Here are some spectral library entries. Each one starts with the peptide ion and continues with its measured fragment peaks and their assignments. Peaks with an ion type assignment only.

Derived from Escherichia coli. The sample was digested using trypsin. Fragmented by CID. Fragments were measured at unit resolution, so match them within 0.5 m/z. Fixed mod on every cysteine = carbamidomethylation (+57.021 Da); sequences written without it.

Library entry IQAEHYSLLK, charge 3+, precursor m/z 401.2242
290.17 → 4 b5(2+)
373.05 → 10 y3
380.82 → 9 y6(2+)
395.47 → 26 precursor-H2O(3+)
480.79 → 100 y8(2+)
544.79 → 31 y9(2+)
623.28 → 4 y5
Probability correct: 99%